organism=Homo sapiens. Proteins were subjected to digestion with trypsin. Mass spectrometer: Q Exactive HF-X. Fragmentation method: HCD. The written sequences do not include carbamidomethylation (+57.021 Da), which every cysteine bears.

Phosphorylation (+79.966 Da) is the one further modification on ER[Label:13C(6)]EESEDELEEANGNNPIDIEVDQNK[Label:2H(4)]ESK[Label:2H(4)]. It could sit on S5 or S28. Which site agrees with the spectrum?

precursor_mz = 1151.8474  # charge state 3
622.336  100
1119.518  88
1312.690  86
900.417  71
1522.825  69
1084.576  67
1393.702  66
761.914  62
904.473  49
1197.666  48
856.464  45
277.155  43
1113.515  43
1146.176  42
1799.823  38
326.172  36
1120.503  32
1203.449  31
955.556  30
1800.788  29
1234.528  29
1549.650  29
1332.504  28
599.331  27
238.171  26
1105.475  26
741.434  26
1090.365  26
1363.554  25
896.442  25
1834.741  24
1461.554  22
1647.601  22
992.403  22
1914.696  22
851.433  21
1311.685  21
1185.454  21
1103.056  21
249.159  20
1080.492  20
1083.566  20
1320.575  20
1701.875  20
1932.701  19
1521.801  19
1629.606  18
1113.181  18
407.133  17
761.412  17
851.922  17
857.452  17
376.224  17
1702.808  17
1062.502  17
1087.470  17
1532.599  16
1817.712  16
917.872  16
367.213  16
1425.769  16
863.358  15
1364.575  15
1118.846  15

Site = S5; peptide = ER[Label:13C(6)]EES[Phospho]EDELEEANGNNPIDIEVDQNK[Label:2H(4)]ESK[Label:2H(4)]. The fragment evidence, y(9) at 1084.576, y(11) at 1312.690 and y(13) at 1522.825, agrees with S5 but not with S28.

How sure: firm
Interpreted peaks: 1312.690 is y(11); 1522.825 is y(13); 1084.576 is y(9); 761.914 is y(13)++; 904.473 is y(16)++; 1197.666 is y(10); 856.464 is y(7); 1146.176 is p-NH3+++; 326.172 is int PID; 1203.449 is b(9); 1234.528 is b(10)-H3PO4; 1332.504 is b(10); 599.331 is y(10)++; 238.171 is y(2); 1105.475 is b(9)-H3PO4; 741.434 is y(6); 1090.365 is b(8); 1363.554 is b(11)-H3PO4; 1461.554 is b(11); 992.403 is b(8)-H3PO4; 1914.696 is b(16)-NH3; 1185.454 is b(9)-H2O; 1629.606 is b(13)-NH3; 1532.599 is b(12); 1817.712 is b(15); 367.213 is y(3); 1425.769 is y(12); 863.358 is b(7)-H3PO4